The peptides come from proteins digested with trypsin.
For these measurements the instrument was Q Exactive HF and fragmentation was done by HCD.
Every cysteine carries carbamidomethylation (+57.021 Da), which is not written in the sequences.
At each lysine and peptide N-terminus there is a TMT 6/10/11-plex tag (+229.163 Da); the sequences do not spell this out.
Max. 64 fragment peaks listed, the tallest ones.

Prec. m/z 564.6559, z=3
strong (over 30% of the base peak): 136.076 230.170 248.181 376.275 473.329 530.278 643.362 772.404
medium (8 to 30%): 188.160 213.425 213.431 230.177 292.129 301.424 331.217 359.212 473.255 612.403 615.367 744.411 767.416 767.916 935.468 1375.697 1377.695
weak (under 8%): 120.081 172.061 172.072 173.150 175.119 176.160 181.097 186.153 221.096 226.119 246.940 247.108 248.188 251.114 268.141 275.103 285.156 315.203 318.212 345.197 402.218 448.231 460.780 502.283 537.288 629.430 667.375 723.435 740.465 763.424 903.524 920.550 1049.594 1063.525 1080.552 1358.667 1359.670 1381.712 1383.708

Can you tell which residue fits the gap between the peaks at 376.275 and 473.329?
That is a gap of 97.054, so it matches proline (P) (residue mass 97.053).

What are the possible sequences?
ENGLEYQRPK (confident)

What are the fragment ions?
376.275 (y1 +K), 473.329 (y2 +P), 629.430 (y3 +R), 920.550 (y5 +YQ), 460.780 (y5++), 1049.594 (y6 +E), 667.375 (y9++ +NGL), 359.212 (b1 +E), 473.255 (b2 +N), 530.278 (b3 +G), 643.362 (b4 +L), 772.404 (b5 +E), 935.468 (b6 +Y), 1063.525 (b7 +Q), 612.403 (y3-NH3), 740.465 (y4-NH3), 903.524 (y5-NH3), 331.217 (a1), 502.283 (a3), 615.367 (a4), 744.411 (a5), 172.072 (int NG), 285.156 (int NGL), 292.129 (int YQ), 448.231 (int YQR), 136.076 (immonium Y), 230.170 (cleaved tag)

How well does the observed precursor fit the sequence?
With a calculated m/z of 564.6542, the error comes to +3.0 ppm.

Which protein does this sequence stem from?
Junctophilin-3 (Jph3, Q9ET77), residues 427 to 436.

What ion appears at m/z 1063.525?
It is b7 at m/z 1063.525: the first 7 residues (ENGLEYQ), charge 1+.

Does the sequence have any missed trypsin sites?
No site was missed.